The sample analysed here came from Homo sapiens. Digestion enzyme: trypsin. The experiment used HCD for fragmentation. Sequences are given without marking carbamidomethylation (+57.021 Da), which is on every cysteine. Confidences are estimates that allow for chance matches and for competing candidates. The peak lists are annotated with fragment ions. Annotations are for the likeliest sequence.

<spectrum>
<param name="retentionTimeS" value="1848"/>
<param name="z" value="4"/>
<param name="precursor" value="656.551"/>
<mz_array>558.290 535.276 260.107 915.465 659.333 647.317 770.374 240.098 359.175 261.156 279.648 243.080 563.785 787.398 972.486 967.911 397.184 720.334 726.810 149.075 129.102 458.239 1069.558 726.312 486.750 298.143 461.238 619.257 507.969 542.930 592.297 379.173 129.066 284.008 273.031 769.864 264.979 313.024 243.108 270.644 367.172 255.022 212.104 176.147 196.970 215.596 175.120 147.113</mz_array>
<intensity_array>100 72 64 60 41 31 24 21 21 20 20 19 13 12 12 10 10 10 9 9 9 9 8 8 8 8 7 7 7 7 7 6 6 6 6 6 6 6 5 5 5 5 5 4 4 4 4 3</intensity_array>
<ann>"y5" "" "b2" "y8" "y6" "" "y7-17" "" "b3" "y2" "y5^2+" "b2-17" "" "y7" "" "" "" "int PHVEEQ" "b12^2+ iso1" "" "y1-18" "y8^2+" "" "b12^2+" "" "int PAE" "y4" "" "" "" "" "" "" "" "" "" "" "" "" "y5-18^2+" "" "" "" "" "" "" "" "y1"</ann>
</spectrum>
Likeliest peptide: MQVDQEEPHVEEQQQQTPAENK picked at isotope +1 (90%)
PTMs: none | Formula: C107H168N32O43S | Calculated mass: 2621.1664 Da | Explained intensity: 60% | Bonds covered: 10 of 21 | Protein match: Heat shock 70 kDa protein 4 (HSPA4, P34932) | Residues: 522-543 | Neutral mass: 2622.175 Da (M+1 peak) | Stretches of unproven order: M1-Q2, D4-E12, A19-E20